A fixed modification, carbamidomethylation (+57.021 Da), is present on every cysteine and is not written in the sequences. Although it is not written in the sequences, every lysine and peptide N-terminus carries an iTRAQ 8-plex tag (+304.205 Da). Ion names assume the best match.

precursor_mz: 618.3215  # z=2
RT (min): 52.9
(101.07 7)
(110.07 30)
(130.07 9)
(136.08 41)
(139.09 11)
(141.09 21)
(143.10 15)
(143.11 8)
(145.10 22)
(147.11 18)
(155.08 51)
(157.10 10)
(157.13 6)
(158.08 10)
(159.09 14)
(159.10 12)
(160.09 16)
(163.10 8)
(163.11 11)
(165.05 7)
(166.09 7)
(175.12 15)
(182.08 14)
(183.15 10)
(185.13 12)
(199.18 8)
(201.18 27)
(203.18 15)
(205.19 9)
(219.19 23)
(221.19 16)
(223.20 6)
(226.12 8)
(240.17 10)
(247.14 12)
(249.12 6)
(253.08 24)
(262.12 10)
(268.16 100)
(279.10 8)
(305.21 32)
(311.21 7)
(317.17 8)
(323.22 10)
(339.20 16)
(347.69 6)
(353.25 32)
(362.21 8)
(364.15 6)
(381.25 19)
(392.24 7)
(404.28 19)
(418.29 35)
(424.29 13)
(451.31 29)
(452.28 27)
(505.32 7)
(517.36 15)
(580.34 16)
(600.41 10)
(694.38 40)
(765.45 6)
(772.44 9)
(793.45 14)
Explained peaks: 182.08 [y1 +Y], 452.28 [b1 +F], 580.34 [b2 +Q], 694.38 [b3 +N], 793.45 [b4 +V], 279.10 [y2-NH3], 424.29 [a1], 765.45 [a4], 101.07 [Q immonium], 136.08 [Y immonium]
First choice: FQNVFNY
Assignment confidence: tentative
Neutral mass: 1234.628 Da

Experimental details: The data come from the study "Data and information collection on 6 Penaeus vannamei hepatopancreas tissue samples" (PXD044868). The biological material was derived from Penaeus vannamei. Conditions of this sample: material: hepatopancreas; treatment: white spot syndrome virus infection; time: 12 h post infection. The peptides come from proteins digested with trypsin. The mass spectrometer was Q Exactive HF.